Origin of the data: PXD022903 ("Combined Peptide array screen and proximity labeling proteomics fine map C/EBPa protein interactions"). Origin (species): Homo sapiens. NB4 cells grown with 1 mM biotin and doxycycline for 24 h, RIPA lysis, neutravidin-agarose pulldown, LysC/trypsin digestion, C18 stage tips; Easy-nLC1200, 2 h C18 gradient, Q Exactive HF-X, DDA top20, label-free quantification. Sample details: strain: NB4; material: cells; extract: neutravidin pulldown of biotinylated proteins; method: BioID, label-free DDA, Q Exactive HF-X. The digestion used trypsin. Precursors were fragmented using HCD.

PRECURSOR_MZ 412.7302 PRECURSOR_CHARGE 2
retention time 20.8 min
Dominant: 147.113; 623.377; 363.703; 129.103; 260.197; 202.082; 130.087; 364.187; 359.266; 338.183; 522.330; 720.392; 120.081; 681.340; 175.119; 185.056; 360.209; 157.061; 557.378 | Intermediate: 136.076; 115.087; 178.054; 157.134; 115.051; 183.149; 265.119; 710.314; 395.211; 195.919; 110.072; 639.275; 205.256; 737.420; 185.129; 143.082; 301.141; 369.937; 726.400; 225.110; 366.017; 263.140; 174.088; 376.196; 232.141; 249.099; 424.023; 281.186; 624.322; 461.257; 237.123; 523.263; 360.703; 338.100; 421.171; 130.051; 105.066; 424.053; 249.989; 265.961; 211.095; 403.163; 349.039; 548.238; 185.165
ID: SNTYVIK
Confidence: 99%
Mods: none
Elemental formula: C37H61N9O12
Error: +2.3 ppm
Intensity explained: 44%
Backbone bonds with an ion: 6 of 6
Protein match: Protein lin-37 homolog (LIN37, Q96GY3)
Species: Homo sapiens
Order not fixed by the main ion series: none
Peak annotations:
* 147.113 = y1
* 623.377 = y5
* 129.103 = y1-18
* 260.197 = y2
* 202.082 = b2
* 130.087 = y1-17
* 364.187 = internal-TYV
* 359.266 = y3
* 522.330 = y4
* 720.392 = y6-17
* 185.056 = b2-17
* 360.209 = y6-18^2
* 136.076 = imm(Y)
* 737.420 = y6
* 174.088 = a2
* 360.703 = y6-17^2
* 548.238 = b5-17